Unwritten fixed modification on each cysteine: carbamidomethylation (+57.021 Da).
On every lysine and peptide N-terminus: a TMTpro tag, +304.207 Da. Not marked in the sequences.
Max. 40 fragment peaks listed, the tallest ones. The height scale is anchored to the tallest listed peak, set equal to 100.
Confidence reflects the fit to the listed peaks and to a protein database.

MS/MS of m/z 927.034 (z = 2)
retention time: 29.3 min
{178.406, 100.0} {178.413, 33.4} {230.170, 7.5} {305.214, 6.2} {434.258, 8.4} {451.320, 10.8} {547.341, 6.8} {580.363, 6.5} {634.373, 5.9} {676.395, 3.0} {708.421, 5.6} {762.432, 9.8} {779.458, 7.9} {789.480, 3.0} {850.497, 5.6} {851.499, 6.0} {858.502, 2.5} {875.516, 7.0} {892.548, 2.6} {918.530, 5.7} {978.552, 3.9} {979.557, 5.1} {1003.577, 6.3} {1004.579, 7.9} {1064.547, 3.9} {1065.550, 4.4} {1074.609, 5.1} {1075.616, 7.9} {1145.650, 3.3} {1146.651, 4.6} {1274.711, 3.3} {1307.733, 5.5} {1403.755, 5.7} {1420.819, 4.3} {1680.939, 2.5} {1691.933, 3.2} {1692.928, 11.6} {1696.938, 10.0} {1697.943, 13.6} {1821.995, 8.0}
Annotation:
| m/z | ion |
|---|---|
| 451.320 | y1 |
| 580.363 | y2 |
| 708.421 | y3 |
| 779.458 | y4 |
| 850.497 | y5 |
| 978.552 | y6 |
| 434.258 | b1 |
| 547.341 | b2 |
| 634.373 | b3 |
| 762.432 | b4 |
| 875.516 | b5 |
| 1003.577 | b6 |
| 1074.609 | b7 |
| 1145.650 | b8 |
| 918.530 | parent-NH3++ |
| 305.214 | intact tag |
| 851.499 | y5 isotope |
| 1004.579 | b6 isotope |
| 1146.651 | b8 isotope |
Leading candidate: ELSQLQAAQEK 99%
Elemental formula: C68[13C]14H139N17[15N]4O26; Matched intensity: 34%; Bond coverage: 10 of 10; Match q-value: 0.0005; Species: Homo sapiens; Neutral mass: 1852.053 Da

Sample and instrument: Sample source (organism): Homo sapiens. Sample details: strain: HCT116; material: cell lysate; extract: soluble fraction after 48-58 °C heat gradient; multiplexed treatments: water control, O-acetyl-ADP-ribose, ADP-ribose, nicotinamide, NAD, AMP (1 mM each). The digest was prepared with trypsin. Mass spectrometer: Orbitrap Fusion Lumos. Fragmentation method: HCD.